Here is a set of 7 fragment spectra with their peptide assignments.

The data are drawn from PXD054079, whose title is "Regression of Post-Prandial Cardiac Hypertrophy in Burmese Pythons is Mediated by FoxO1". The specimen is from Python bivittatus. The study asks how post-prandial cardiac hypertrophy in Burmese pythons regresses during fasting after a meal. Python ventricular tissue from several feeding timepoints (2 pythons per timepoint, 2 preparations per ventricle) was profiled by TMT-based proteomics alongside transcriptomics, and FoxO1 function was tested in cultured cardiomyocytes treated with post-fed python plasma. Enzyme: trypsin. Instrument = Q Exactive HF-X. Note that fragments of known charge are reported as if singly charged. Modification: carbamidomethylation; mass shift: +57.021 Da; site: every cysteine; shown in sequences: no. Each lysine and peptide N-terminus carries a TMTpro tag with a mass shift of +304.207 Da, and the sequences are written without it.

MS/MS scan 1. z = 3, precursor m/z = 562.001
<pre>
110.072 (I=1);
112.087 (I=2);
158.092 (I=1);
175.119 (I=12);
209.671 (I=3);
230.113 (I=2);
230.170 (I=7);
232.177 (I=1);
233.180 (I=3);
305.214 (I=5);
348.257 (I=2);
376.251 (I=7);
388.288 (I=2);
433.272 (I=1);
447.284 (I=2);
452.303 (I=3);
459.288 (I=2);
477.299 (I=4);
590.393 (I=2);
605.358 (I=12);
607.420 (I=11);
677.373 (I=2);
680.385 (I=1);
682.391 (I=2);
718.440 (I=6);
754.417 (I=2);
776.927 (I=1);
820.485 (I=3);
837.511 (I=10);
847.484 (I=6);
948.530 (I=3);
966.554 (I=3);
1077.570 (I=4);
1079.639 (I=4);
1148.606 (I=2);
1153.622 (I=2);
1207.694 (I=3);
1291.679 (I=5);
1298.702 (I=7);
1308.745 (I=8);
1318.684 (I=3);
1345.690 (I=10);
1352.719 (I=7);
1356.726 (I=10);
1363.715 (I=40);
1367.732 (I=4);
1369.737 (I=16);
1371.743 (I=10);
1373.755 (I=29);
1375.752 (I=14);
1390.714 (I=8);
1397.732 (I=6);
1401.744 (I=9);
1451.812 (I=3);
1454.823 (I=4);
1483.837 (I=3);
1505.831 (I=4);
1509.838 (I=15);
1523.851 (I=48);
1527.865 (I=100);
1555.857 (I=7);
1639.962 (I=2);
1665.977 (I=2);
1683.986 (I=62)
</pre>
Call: ATQLETEKR [99%]
Identified fragments: 112.087 (imm. R-NH3), 158.092 (y1-NH3), 175.119 (y1), 305.214 (cleaved tag), 348.257 (a1), 376.251 (b1), 459.288 (b2-H2O), 477.299 (b2), 590.393 (y2-NH3), 605.358 (b3), 607.420 (y2), 718.440 (b4), 820.485 (y4-NH3), 837.511 (y4), 847.484 (b5), 948.530 (b6), 966.554 (y5), 1077.570 (b7), 1079.639 (y6), 1207.694 (y7), 1308.745 (y8), 1683.986 (precursor)

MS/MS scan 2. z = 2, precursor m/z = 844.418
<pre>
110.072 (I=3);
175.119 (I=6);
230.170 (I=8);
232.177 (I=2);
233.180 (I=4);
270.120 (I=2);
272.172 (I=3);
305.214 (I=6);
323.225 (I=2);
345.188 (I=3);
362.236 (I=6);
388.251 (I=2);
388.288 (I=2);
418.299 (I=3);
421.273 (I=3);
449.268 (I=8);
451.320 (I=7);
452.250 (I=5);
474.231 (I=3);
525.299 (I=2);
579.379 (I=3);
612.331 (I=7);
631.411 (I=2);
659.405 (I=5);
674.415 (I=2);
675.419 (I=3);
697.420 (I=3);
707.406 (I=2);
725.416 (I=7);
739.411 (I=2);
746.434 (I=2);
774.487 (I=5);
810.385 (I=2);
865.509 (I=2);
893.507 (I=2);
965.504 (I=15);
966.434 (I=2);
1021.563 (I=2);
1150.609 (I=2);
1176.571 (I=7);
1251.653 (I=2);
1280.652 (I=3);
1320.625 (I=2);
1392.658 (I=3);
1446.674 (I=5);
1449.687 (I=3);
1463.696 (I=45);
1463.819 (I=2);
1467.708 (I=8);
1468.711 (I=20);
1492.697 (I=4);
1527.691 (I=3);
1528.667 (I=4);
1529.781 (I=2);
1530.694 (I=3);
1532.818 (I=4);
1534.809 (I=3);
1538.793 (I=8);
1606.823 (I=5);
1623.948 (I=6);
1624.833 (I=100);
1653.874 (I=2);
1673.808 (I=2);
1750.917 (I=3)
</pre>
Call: GSPISFQEEM[Oxidation]SR [90%]
Identified fragments: 175.119 (y1), 305.214 (cleaved tag), 345.188 (y3-CH4SO), 362.236 (b1), 421.273 (a2), 449.268 (b2), 474.231 (y4-CH4SO), 631.411 (a4), 659.405 (b4), 746.434 (b5), 865.509 (a6), 893.507 (b6), 1021.563 (b7), 1150.609 (b8)

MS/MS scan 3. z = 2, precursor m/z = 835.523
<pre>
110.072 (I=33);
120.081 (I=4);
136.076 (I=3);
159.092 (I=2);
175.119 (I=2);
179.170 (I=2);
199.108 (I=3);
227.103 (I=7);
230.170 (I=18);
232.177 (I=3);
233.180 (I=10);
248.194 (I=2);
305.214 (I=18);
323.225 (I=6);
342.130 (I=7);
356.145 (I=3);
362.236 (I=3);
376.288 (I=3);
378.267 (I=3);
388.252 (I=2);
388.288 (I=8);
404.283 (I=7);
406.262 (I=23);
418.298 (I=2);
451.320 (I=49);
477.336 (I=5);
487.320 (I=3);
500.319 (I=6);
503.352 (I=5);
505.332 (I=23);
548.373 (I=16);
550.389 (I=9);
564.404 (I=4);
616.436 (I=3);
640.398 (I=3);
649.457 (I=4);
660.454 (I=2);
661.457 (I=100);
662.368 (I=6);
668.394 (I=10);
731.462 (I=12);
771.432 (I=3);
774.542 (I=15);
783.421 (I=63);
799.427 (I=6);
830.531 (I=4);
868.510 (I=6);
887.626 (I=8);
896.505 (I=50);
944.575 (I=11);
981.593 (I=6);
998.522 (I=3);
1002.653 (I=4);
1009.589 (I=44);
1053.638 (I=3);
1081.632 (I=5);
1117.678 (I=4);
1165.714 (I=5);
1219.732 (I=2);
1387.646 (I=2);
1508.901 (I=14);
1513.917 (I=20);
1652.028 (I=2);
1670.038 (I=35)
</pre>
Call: TVYDLLPLK [99%]
Identified fragments: 136.076 (imm. Y), 305.214 (cleaved tag), 378.267 (a1), 406.262 (b1), 451.320 (y1), 477.336 (a2), 487.320 (b2-H2O), 505.332 (b2), 564.404 (y2), 640.398 (a3), 661.457 (y3), 668.394 (b3), 774.542 (y4), 783.421 (b4), 868.510 (a5), 887.626 (y5), 896.505 (b5), 981.593 (a6), 1002.653 (y6), 1009.589 (b6), 1165.714 (y7), 1219.732 (b8), 1670.038 (precursor)

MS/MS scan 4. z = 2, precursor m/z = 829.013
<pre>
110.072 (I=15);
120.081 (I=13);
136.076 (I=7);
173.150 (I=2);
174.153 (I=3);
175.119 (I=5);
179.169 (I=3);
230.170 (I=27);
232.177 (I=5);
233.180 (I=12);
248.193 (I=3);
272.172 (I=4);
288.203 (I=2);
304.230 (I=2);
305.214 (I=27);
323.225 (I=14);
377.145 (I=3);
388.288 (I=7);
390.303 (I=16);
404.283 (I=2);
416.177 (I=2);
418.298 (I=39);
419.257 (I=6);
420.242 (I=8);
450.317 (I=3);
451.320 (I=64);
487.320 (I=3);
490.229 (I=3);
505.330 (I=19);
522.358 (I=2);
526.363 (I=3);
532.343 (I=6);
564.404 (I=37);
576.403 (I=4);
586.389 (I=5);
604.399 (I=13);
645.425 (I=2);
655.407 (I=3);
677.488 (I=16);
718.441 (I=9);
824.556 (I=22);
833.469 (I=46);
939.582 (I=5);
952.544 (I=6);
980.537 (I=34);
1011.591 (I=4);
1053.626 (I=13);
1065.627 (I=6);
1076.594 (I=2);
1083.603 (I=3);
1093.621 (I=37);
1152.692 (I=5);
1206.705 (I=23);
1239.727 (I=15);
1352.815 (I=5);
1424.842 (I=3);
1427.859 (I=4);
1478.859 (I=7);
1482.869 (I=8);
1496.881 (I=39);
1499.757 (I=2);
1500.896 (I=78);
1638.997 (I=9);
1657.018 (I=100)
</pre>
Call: LSVNDFIIK [99%]
Identified fragments: 120.081 (imm. F), 305.214 (cleaved tag), 377.145 (NDF internal), 390.303 (a1), 416.177 (SVND internal), 418.298 (b1), 451.320 (y1), 487.320 (b2-H2O), 490.229 (NDFI internal), 505.330 (b2), 564.404 (y2), 576.403 (a3), 586.389 (b3-H2O), 604.399 (b3), 677.488 (y3), 718.441 (b4), 824.556 (y4), 833.469 (b5), 939.582 (y5), 952.544 (a6), 980.537 (b6), 1053.626 (y6), 1065.627 (a7), 1076.594 (b7-NH3), 1093.621 (b7), 1152.692 (y7), 1206.705 (b8), 1239.727 (y8), 1657.018 (precursor)

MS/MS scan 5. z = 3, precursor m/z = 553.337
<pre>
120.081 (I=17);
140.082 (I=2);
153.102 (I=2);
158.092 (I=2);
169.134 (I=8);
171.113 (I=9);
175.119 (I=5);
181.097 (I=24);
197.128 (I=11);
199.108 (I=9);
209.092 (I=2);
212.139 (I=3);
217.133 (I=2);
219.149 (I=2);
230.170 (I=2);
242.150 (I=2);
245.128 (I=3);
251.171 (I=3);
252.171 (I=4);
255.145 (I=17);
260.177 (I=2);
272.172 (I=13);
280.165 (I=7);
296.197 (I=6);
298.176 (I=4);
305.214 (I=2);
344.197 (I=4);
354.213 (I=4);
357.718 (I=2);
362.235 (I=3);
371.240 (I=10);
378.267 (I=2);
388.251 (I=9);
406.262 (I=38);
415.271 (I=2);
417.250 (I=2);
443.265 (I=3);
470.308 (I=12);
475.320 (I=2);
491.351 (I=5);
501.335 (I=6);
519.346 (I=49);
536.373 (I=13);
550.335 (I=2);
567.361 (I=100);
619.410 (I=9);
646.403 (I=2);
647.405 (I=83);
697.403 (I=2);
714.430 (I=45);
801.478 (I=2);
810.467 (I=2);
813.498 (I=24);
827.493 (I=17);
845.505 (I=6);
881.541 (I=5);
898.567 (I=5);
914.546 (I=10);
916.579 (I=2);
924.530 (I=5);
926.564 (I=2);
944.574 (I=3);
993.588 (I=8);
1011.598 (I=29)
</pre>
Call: TLQPTVFPVVPR [99%]
Identified fragments: 120.081 (imm. F), 158.092 (y1-NH3), 169.134 (PV-CO internal), 171.113 (PT-CO internal), 175.119 (y1), 181.097 (PT-H2O internal), 197.128 (PV internal), 199.108 (PT internal), 217.133 (FP-CO internal), 242.150 (LQ internal), 245.128 (FP internal), 255.145 (y2-NH3), 272.172 (y2), 280.165 (PTV-H2O internal), 296.197 (PVV internal), 298.176 (PTV internal), 305.214 (cleaved tag), 344.197 (VFP internal), 354.213 (y3-NH3), 357.718 (y6²⁺), 371.240 (y3), 378.267 (a1), 406.262 (b1), 443.265 (VFPV internal), 470.308 (y4), 491.351 (a2), 501.335 (b2-H2O), 519.346 (b2), 550.335 (y5-NH3), 567.361 (y5), 619.410 (a3), 647.405 (b3), 697.403 (y6-NH3), 714.430 (y6), 813.498 (y7), 827.493 (b5-H2O), 845.505 (b5), 914.546 (y8), 916.579 (a6), 926.564 (b6-H2O), 944.574 (b6), 993.588 (y9-H2O), 1011.598 (y9)

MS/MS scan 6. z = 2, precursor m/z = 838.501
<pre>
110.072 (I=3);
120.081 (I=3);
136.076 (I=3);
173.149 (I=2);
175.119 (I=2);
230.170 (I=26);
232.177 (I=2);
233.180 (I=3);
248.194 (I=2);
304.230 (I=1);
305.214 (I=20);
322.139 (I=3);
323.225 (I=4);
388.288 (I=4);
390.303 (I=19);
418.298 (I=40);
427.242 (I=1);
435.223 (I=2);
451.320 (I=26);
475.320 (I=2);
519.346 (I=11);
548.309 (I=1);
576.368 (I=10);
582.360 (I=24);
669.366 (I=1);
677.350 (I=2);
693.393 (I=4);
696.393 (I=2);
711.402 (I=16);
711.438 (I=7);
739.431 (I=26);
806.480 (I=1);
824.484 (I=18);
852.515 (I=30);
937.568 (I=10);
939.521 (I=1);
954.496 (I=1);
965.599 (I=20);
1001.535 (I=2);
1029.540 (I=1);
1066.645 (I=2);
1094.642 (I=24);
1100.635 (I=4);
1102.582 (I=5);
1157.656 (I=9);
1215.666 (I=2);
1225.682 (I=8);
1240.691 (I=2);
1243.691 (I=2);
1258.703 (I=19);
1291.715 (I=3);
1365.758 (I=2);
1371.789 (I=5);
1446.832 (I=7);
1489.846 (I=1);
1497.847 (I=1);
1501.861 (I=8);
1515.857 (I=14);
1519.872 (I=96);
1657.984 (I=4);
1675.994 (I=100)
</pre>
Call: ITGYLLEMK [99%]
Identified fragments: 136.076 (imm. Y), 305.214 (cleaved tag), 322.139 (TGY internal), 390.303 (a1), 418.298 (b1), 435.223 (TGYL internal), 451.320 (y1), 519.346 (b2), 576.368 (b3), 582.360 (y2), 693.393 (y3-H2O), 711.402 (y3), 711.438 (a4), 739.431 (b4), 806.480 (y4-H2O), 824.484 (y4), 852.515 (b5), 937.568 (y5), 965.599 (b6), 1066.645 (a7), 1094.642 (b7), 1100.635 (y6), 1157.656 (y7), 1225.682 (b8), 1240.691 (y8-H2O), 1258.703 (y8), 1675.994 (precursor)

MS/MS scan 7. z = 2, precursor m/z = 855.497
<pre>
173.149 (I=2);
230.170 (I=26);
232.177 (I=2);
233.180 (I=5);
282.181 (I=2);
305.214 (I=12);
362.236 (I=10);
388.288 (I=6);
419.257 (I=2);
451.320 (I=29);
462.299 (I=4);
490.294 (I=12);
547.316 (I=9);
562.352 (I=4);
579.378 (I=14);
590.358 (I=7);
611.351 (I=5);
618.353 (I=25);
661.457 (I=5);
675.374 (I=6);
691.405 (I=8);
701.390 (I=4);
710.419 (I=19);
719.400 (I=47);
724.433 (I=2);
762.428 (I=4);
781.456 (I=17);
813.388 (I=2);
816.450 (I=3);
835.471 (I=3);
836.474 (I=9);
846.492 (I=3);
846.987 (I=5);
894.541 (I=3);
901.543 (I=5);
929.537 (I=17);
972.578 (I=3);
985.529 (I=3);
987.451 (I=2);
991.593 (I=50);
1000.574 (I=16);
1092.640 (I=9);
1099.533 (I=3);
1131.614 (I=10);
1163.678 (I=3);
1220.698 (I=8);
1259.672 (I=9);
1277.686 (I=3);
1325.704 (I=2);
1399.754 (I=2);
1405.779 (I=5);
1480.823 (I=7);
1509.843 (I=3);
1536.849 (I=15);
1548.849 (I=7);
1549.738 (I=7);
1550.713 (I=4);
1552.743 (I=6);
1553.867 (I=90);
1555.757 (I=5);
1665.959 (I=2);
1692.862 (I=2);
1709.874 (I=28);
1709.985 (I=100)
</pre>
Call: GQGATPLAMQK [99%]
Identified fragments: 282.181 (PLA internal), 305.214 (cleaved tag), 362.236 (b1), 451.320 (y1), 462.299 (a2), 490.294 (b2), 547.316 (b3), 562.352 (y2-NH3), 579.378 (y2), 590.358 (a4), 618.353 (b4), 691.405 (a5), 701.390 (b5-H2O), 710.419 (y3), 719.400 (b5), 781.456 (y4), 816.450 (b6), 846.492 (precursor-H2O²⁺), 846.987 (precursor-NH3²⁺), 894.541 (y5), 901.543 (a7), 929.537 (b7), 972.578 (a8), 991.593 (y6), 1000.574 (b8), 1092.640 (y7), 1131.614 (b9), 1163.678 (y8), 1220.698 (y9), 1259.672 (b10), 1709.985 (precursor)